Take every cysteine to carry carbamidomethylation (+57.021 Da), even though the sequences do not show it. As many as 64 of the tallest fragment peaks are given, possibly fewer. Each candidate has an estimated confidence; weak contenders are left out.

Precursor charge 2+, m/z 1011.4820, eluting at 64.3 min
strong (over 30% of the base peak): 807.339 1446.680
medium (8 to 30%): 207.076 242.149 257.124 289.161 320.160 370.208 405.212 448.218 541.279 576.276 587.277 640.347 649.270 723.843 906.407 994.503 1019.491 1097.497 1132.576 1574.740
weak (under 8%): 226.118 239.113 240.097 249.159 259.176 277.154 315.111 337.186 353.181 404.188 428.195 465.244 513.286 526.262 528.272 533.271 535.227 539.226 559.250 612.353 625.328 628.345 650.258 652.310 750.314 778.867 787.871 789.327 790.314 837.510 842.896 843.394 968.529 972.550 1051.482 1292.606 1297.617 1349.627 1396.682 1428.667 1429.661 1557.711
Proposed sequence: (+43.01)-YLQQPGCLLVGTNMDNR (confidence 0.99)
Formula: C84H136N26O28S2
Monoisotopic mass: 2020.9459 Da
Precursor error: +1.8 ppm
Intensity explained: 78%
Backbone bonds with an ion: 15 of 16
Protein: Glycerol-3-phosphate phosphatase (PGP, A6NDG6)
Protein positions: 187-203
Peaks accounted for: 207.076 [b1], 226.118 [internal QP], 242.149 [internal LQ], 257.124 [internal QQ], 289.161 [y2], 315.111 [internal PGC], 320.160 [b2], 370.208 [internal LQQ], 404.188 [y3], 428.195 [internal PGCL], 448.218 [b3], 535.227 [y4], 541.279 [internal PGCLL], 559.250 [b4-NH3], 576.276 [b4], 640.347 [internal PGCLLV], 649.270 [y5], 723.843 [y13^2+], 750.314 [y6], 778.867 [y14-H2O^2+], 787.871 [y14^2+], 789.327 [y7-H2O], 790.314 [y7-NH3], 807.339 [y7], 842.896 [y15-H2O^2+], 843.394 [y15-NH3^2+], 906.407 [y8], 1019.491 [y9], 1132.576 [y10], 1292.606 [y11], 1349.627 [y12], 1428.667 [y13-H2O], 1429.661 [y13-NH3], 1446.680 [y13], 1557.711 [y14-NH3], 1574.740 [y14]

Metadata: The sample analysed here came from Homo sapiens. Sample details: strain: BT-474; material: cultured breast cancer cells; extract: full proteome, hydrophilic strong anion exchange fractionation; fraction: 6. Proteins were cut into peptides with trypsin. The data were collected using HCD fragmentation.